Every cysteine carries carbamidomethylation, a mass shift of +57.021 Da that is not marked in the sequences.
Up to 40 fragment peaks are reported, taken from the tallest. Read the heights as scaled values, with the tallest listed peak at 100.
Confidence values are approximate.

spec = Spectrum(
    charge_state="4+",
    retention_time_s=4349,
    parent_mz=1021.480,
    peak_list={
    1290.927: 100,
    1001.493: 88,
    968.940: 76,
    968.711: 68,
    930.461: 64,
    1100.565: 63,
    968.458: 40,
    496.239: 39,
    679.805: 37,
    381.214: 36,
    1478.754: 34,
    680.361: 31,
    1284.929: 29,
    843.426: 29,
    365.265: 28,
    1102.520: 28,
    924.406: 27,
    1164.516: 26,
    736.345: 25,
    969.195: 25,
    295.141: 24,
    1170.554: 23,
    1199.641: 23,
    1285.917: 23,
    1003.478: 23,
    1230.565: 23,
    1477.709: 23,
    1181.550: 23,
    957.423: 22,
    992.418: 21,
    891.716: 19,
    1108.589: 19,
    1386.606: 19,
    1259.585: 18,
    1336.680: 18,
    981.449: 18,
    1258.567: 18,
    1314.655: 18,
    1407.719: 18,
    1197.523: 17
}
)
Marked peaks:
- 381.21: y3 +YAK
- 496.24: y4 +D
- 680.36: y6 +AI
- 843.43: y7 +Y
- 930.46: y8 +S
- 1001.49: y9 +A
- 1100.57: y10 +V
- 1199.64: y11 +V
- 1314.66: y12 +D
- 1477.71: y13 +Y
- 1258.57: y32+++
- 1290.93: y33+++ +P
Possible identities:
1. VIPSQCENYIKNYINGGQFDKDYDVVASYAIDYAK and a sodium ion in place of a proton (+21.982 Da), position not fixed by the fragments (40%)
Measured neutral mass: 4081.891 Da

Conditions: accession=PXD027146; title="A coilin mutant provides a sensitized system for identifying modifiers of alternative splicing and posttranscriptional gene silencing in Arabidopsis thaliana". The sample comes from Arabidopsis thaliana. Experimental condition: strain: Col-0; material: seedlings; time: 2 weeks old. Proteolysis: trypsin. Instrument: Q Exactive, HCD.